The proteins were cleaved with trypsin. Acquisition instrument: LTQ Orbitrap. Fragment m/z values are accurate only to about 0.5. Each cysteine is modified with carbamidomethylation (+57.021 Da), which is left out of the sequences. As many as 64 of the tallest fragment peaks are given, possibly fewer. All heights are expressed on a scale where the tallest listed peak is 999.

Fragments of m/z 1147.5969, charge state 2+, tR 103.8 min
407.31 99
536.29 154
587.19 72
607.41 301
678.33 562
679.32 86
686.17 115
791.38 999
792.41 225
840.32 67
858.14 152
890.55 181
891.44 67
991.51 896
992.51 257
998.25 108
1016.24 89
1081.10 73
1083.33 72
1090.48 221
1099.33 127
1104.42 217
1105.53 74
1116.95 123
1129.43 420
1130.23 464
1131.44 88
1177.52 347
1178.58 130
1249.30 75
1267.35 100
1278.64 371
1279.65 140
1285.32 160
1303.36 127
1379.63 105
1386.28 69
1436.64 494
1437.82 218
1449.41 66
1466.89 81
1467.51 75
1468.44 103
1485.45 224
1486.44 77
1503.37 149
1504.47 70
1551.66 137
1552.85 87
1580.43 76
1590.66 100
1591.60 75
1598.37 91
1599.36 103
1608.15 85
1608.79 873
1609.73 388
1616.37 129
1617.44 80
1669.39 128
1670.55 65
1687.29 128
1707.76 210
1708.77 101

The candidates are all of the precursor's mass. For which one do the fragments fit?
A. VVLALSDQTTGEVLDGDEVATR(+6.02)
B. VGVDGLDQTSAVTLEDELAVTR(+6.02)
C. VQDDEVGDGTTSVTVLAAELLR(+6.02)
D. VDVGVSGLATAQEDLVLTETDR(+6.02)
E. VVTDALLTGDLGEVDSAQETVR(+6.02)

C fits best. The b and y ion matches total 3 for A, 1 for B, 22 for C, 0 for D and 1 for E.

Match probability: 0.99
Fragment annotation: 791.38 [y7], 991.51 [y9], 1608.79 [y16], 678.33 [y6], 1436.64 [y14], 1609.73 [y16 M+1], 1278.64 [y12], 1177.52 [y11], 607.41 [y5], 992.51 [y9 M+1], 792.41 [y7 M+1], 1485.45 [b15-H2O], 1090.48 [y10], 1437.82 [y14 M+1], 1707.76 [y17], 890.55 [y8], 1285.32 [b13-H2O], 536.29 [y4], 858.14 [b8], 1503.37 [b15], 1279.65 [y12 M+1], 1551.66 [y15], 1178.58 [y11 M+1], 1303.36 [b13], 1099.33 [b11-H2O], 686.17 [b6], 998.25 [b10-H2O], 1379.63 [y13], 1708.77 [y17 M+1], 1590.66 [y16-H2O], 407.31 [y3], 1016.24 [b10], 1552.85 [y15 M+1], 679.32 [y6 M+1], 1591.60 [y16-H2O M+1], 587.19 [b5], 1504.47 [b15 M+1], 1386.28 [b14-H2O], 891.44 [y8 M+1], 840.32 [b8-H2O]